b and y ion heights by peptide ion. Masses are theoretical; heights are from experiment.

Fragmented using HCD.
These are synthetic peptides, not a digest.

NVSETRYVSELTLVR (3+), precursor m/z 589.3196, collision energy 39
[776.9201, 100] y13^2
[668.8828, 35] y11^2
[175.1190, 35] y1
[817.4778, 27] y7
[601.4032, 21] y5
[488.3191, 16] y4
[1079.6095, 14] y9
[916.5462, 12] y8
[214.1186, 12] b2
[733.4041, 10] y12^2
[730.4457, 8] y6
[826.4543, 7] y14^2
[387.2714, 6] y3
[274.1874, 3] y2

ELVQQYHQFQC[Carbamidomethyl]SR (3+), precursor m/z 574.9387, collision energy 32
[825.3672, 100] y6
[740.8411, 97] y11^2
[697.3086, 92] y5
[481.7167, 86] y7^2
[962.4261, 58] y7
[563.2484, 54] y8^2
[243.1339, 53] b2
[691.3069, 48] y10^2
[550.2402, 43] y4
[422.1816, 38] y3
[627.2776, 33] y9^2
[1125.4894, 29] y8
[1253.5480, 14] y9
[175.1190, 13] y1
[262.1510, 12] y2
[797.3832, 4] y12^2
[349.1580, 2] y5^2
[413.1872, 2] y6^2
[342.2024, 2] b3

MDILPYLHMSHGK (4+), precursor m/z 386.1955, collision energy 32
[348.6660, 100] y6^2
[696.3246, 99] y6
[247.0747, 89] b2
[535.2660, 88] y9^2
[559.2657, 86] y5
[809.4087, 70] y7
[428.2252, 65] y4
[486.7396, 52] y8^2
[204.1343, 46] y2
[341.1932, 45] y3
[360.1588, 41] b3
[405.2080, 38] y7^2
[972.4720, 32] y8
[147.1128, 20] y1
[357.1798, 16] y9^3
[591.8080, 12] y10^2

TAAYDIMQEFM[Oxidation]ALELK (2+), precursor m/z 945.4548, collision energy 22
[1255.6061, 100] y10
[1124.5657, 64] y9
[389.2395, 39] y3
[996.5070, 38] y8
[1483.7172, 37] y12
[867.4645, 33] y7
[635.3035, 32] b6
[823.8939, 29] y13^2
[1368.6902, 29] y11
[260.1969, 28] y2
[522.2195, 25] b5
[859.4124, 24] y14^2
[766.3440, 23] b7
[244.1292, 21] b3
[573.3607, 20] y5
[1501.6702, 18] b13
[1630.7128, 18] b14
[894.4026, 16] b8
[1023.4452, 13] b9
[720.3961, 13] y6
[407.1925, 13] b4
[1317.5490, 12] b11
[502.3235, 10] y4
[1170.5135, 9] b10
[173.0921, 9] b2
[1646.7804, 8] y13
[1743.7969, 8] b15
[1388.5861, 8] b12
[147.1128, 8] y1
[1717.8175, 3] y14
[894.9310, 2] y15^2

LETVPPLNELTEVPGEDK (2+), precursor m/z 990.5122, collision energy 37
[545.2566, 100] y5
[243.1339, 61] b2
[993.5251, 44] b9
[769.3909, 37] y14^2
[344.1816, 36] b3
[262.1397, 21] y2
[1537.7744, 15] y14
[644.3250, 13] y6
[448.2038, 11] y4
[874.4153, 9] y8
[147.1128, 8] y1
[1230.5848, 7] y11
[987.4993, 6] y9
[1440.7217, 5] y13
[720.8644, 4] y13^2
[773.3676, 4] y7
[391.1823, 4] y3
[1343.6689, 1] y12
[1116.5419, 1] y10

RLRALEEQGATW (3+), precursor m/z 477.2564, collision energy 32
[527.2936, 100] b9^2
[562.8122, 92] b10^2
[205.0972, 45] y1
[613.3360, 42] b11^2
[498.7829, 24] b8^2
[306.1448, 20] y2
[434.7536, 20] b7^2
[370.2323, 8] b6^2
[1053.5800, 3] b9

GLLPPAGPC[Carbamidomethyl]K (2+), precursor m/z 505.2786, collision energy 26
[363.6838, 100] y7^2
[726.3604, 73] y7
[171.1128, 13] b2
[629.3076, 13] y6
[284.1969, 12] b3
[420.2258, 10] y8^2
[839.4444, 4] y8
[315.1574, 3] y6^2
[147.1128, 1] y1
[381.2496, 1] b4
[461.2177, 1] y4
[532.2548, 1] y5
[863.4444, 1] b9
[404.1962, 1] y3

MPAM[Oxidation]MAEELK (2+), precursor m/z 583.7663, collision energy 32
[518.2461, 100] y9^2
[147.1128, 46] y1
[938.4322, 40] y8
[260.1969, 36] y2
[1035.4850, 34] y9
[300.1376, 29] b3
[867.3951, 21] y7
[589.3192, 16] y5
[229.1005, 9] b2
[907.3358, 8] b8
[447.1730, 7] b4
[389.2395, 4] y3
[434.2012, 3] y7^2
[649.2506, 2] b6

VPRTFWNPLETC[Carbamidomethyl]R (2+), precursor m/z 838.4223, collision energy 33
[175.1190, 100] y1
[901.4679, 47] b7
[436.1973, 45] y3
[775.3767, 43] y6
[1240.6473, 40] b10
[740.3617, 33] y11^2
[1323.6150, 31] y10
[889.4196, 23] y7
[788.8881, 23] y12^2
[1222.5674, 20] y9
[1075.4989, 19] y8
[353.2296, 11] b3
[1501.7256, 10] b12
[1111.6047, 10] b9
[787.4250, 8] b6
[451.2376, 6] b7^2
[556.3060, 6] b9^2

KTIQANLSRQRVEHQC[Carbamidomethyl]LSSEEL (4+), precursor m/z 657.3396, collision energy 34
[132.1019, 100] y1
[650.6744, 53] b16^3
[717.3798, 25] b18^3
[688.3691, 24] b17^3
[831.4633, 22] b14^2
[895.4926, 20] b15^2
[597.3309, 19] b15^3
[789.4047, 17] b20^3
[230.1499, 13] b2
[746.3904, 13] b19^3
[657.6619, 12] y16^3
[762.9339, 10] b13^2
[554.6447, 9] b14^3
[261.1445, 8] y2
[1032.0500, 5] b17^2
[975.5079, 5] b16^2
[1183.6033, 5] b20^2
[1075.5660, 4] b18^2
[343.2340, 3] b3
[508.9583, 2] b13^3

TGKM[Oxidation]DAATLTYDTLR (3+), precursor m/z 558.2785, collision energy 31
[768.3887, 100] y6
[667.3409, 70] y5
[504.2776, 43] y4
[389.2507, 21] y3
[881.4727, 21] y7
[792.3557, 20] b8
[691.3079, 16] b7
[175.1190, 14] y1
[982.5204, 9] y8
[620.2708, 8] b6
[396.6815, 7] b8^2
[905.4397, 6] b9
[453.2235, 5] b9^2
[549.2337, 5] b5
[310.6391, 5] b6^2
[384.6980, 4] y6^2
[288.2030, 3] y2
[334.1741, 2] y5^2
[786.3903, 2] y14^2
[434.2068, 2] b4
[346.1576, 2] b7^2
[287.1714, 2] b3
[159.0764, 2] b2
[441.2400, 1] y7^2

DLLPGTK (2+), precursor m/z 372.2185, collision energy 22
[147.1128, 100] y1
[515.3188, 59] y5
[402.2347, 49] y4
[229.1183, 33] b2

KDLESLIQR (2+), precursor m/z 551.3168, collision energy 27
[973.5313, 100] y8
[858.5043, 57] y7
[616.3777, 50] y5
[745.4203, 38] y6
[244.1292, 21] b2
[416.2616, 13] y3
[357.2133, 12] b3
[529.3456, 12] y4
[175.1190, 11] y1
[486.2558, 10] b4
[303.1775, 9] y2
[686.3719, 6] b6
[799.4560, 5] b7
[927.5146, 4] b8
[573.2878, 3] b5
[487.2693, 2] y8^2
[429.7558, 1] y7^2

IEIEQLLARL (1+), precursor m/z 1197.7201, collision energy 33
[1084.6361, 100] y9
[955.5935, 23] y8
[713.4669, 22] y6
[726.4033, 17] b6
[613.3192, 16] b5
[1066.6255, 13] b9
[243.1339, 8] b2
[356.2180, 7] b3
[485.2606, 5] b4
[842.5094, 5] y7
[839.4873, 3] b7
[585.4083, 3] y5